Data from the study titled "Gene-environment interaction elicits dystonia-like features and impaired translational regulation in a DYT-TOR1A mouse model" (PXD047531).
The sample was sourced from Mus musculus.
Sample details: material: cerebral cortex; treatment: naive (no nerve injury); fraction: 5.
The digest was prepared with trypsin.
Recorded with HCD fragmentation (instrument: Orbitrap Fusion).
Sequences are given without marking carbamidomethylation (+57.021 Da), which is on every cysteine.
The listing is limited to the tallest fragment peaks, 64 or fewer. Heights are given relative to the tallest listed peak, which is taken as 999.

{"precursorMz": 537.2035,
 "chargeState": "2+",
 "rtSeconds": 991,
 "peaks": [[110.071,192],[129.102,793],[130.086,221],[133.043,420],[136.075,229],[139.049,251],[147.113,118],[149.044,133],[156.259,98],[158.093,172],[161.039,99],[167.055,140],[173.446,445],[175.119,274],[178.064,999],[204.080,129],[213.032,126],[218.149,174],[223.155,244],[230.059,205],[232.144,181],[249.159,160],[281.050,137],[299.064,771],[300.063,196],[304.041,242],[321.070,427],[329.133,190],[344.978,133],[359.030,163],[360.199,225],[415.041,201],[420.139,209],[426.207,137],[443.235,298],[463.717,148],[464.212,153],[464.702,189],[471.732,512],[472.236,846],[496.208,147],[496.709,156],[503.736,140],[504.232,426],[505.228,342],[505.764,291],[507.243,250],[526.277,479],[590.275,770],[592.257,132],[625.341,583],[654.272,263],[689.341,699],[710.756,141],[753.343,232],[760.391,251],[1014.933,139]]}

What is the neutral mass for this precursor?
Multiplying (m/z − 1.00728) by 2 gives a neutral mass of 1072.392 Da.

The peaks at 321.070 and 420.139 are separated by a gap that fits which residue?
The gap comes to 99.069. The residue that fits is valine (V), residue mass 99.068.

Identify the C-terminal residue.
Arginine, symbol R.

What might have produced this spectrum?
- CCVM[+15.9949]M[+15.9949]QGR	99%

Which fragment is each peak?
133.043: a1; 158.093: y1-NH3; 175.119: y1; 232.144: y2; 321.070: b2; 360.199: y3; 420.139: b3; 443.235: y4-CH4SO; 507.243: y4; 590.275: y5-CH4SO; 654.272: y5; 689.341: y6-CH4SO; 753.343: y6

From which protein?
Purine nucleoside phosphorylase (Pnp, P23492), residues 77 to 84; number of other genes with the same peptide: 1.

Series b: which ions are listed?
b2 and b3.